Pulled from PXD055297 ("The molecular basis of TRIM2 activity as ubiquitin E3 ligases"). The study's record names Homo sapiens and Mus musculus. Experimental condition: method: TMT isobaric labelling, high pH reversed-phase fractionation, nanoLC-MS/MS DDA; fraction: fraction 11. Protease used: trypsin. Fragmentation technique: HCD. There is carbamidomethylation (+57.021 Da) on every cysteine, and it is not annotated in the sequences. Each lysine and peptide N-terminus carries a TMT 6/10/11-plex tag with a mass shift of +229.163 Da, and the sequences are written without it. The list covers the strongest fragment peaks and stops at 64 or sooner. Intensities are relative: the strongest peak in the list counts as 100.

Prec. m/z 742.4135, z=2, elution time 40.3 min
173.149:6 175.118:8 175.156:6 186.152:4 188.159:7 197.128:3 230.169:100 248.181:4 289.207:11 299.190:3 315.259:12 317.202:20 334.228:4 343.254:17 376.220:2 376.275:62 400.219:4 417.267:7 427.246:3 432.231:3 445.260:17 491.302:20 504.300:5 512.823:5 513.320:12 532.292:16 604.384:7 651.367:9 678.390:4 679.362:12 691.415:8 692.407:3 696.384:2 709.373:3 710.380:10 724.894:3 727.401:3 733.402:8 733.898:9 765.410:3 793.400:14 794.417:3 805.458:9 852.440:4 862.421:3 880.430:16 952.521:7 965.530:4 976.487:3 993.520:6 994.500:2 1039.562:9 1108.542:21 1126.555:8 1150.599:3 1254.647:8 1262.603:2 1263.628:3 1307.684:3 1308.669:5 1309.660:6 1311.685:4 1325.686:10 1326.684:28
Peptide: SQSFNSIDK (confidence 0.99)
Chemical formula: C59[13C]8H108N14[15N]2O21
Error: +2.7 ppm
Explained intensity: 66%
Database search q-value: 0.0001
Explained peaks:
376.275: y1+
491.302: y2+
604.384: y3+
691.415: y4+
805.458: y5+
952.521: y6+
1039.562: y7+
317.202: b1+
445.260: b2+
532.292: b3+
679.362: b4+
793.400: b5+
880.430: b6+
993.520: b7+
1108.542: b8+
1150.599: y8-NH3+
427.246: b2-H2O+
862.421: b6-H2O+
976.487: b7-NH3+
289.207: a1+
417.267: a2+
504.300: a3+
651.367: a4+
765.410: a5+
852.440: a6+
733.402: precursor-H2O++
733.898: precursor-NH3++
230.169: tag ion